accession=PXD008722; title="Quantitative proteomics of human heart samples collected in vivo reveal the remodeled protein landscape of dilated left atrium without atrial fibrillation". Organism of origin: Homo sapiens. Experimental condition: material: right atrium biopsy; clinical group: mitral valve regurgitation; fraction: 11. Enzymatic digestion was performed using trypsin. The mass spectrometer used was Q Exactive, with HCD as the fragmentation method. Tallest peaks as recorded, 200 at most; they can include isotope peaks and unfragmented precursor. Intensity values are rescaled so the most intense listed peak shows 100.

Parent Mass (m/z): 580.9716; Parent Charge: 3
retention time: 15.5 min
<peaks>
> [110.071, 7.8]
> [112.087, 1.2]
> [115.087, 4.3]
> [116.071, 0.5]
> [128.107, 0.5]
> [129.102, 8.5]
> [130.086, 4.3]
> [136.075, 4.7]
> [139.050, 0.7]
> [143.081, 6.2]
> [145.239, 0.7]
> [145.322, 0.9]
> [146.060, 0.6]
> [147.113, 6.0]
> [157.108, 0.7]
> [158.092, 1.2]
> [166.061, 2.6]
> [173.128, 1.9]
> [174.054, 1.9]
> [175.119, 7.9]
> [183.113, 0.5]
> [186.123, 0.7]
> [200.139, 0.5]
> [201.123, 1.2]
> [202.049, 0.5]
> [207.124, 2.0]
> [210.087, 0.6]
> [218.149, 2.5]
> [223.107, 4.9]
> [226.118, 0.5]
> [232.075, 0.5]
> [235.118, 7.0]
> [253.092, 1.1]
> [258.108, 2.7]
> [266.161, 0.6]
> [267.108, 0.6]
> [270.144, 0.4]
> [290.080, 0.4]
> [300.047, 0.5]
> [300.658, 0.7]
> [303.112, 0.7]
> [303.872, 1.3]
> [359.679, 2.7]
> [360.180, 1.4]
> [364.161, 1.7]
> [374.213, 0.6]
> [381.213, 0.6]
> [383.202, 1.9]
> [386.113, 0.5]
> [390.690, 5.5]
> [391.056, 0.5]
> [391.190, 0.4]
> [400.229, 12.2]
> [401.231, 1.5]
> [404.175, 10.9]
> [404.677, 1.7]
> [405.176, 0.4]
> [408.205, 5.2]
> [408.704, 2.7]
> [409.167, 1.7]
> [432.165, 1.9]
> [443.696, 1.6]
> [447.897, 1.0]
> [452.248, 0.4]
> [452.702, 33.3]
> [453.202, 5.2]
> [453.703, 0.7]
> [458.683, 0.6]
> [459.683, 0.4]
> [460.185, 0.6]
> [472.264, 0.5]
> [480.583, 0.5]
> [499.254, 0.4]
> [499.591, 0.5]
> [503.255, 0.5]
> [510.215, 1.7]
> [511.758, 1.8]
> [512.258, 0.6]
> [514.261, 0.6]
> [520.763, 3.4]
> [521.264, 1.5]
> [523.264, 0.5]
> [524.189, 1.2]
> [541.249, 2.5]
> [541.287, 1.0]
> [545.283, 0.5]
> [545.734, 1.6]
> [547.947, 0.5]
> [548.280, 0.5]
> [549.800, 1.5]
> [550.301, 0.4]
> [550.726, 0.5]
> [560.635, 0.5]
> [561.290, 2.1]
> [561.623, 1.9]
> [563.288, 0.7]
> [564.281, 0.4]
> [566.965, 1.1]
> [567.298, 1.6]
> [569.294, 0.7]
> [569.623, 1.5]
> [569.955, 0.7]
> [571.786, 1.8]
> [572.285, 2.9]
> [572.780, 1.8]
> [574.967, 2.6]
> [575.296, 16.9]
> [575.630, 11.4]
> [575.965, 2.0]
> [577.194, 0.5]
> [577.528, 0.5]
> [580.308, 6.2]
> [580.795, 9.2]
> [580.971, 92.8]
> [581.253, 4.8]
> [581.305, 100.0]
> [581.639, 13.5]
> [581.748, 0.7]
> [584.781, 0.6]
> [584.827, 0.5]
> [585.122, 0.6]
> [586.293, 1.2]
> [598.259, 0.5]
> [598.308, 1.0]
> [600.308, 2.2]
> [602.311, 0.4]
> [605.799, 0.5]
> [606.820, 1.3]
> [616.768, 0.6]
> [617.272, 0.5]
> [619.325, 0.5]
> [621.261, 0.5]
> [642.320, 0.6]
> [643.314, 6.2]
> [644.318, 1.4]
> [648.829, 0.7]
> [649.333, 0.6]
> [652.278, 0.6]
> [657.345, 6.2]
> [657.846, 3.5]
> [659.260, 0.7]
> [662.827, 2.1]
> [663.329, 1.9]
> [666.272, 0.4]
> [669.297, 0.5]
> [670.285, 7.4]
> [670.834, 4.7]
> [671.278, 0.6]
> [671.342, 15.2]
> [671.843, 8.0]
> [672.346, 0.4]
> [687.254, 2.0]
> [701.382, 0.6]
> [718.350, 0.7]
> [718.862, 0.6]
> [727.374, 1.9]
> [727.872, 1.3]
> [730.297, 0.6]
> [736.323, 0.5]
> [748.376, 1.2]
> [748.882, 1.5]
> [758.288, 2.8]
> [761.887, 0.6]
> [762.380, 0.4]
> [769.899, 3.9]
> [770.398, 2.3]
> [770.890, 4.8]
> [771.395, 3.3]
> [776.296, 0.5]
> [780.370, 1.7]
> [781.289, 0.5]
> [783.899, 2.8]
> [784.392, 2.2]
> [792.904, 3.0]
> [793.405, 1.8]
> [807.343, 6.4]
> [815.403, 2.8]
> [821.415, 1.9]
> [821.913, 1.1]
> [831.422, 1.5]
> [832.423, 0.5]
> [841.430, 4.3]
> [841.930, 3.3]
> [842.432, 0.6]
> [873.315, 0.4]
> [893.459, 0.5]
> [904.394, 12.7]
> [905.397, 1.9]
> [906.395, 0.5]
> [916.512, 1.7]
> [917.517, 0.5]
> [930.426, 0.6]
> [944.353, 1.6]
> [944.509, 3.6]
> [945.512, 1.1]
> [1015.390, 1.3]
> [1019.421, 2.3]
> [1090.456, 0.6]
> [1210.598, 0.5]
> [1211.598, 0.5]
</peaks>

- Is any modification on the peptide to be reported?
  Negative.

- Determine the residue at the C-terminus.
  Residue: arginine (R).

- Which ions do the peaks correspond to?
  m/z 110.071: Imm-H
m/z 112.087: Imm-R-NH3
m/z 136.075: Imm-Y
m/z 157.108: y1-H2O+
m/z 158.092: y1-NH3+
m/z 175.119: y1+
m/z 226.118: internal-PGA
m/z 266.161: b4++
m/z 383.202: y4-NH3+
m/z 390.690: y8++
m/z 391.190: y8++ 13C
m/z 400.229: y4+
m/z 401.231: internal-FRP
m/z 472.264: b8-H2O++
m/z 541.287: b9-NH3++
m/z 549.800: b9++
m/z 550.301: b9++ 13C
m/z 574.967: prec-H2O+++
m/z 575.296: prec-NH3+++
m/z 575.630: prec-NH3+++ 13C
m/z 575.965: prec-NH3+++ 13C2
m/z 580.971: prec+++
m/z 581.305: prec+++ 13C
m/z 581.639: prec+++ 13C2
m/z 586.293: y6+
m/z 598.308: b11-NH3++
m/z 605.799: y12++
m/z 606.820: b11++
m/z 643.314: y7+
m/z 644.318: y7+ 13C
m/z 662.827: b12-NH3++
m/z 663.329: b12-NH3++ 13C
m/z 671.342: b12++
m/z 671.843: b12++ 13C
m/z 672.346: b12++ 13C2
m/z 748.376: b14++
m/z 748.882: b14++ 13C
m/z 780.370: y8+
m/z 783.899: b15++
m/z 792.904: y15++
m/z 793.405: y15++ 13C
m/z 831.422: b7-NH3+
m/z 832.423: b7-NH3+ 13C
m/z 893.459: y9+
m/z 944.509: b8-NH3+
m/z 945.512: b8-NH3+ 13C
m/z 1210.598: y12+
m/z 1211.598: y12+ 13C

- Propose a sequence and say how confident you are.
  RAFRPYGLHGGEPGAR [confident, 99%]

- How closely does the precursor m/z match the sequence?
  Computed m/z 580.9729, giving -2.2 ppm error.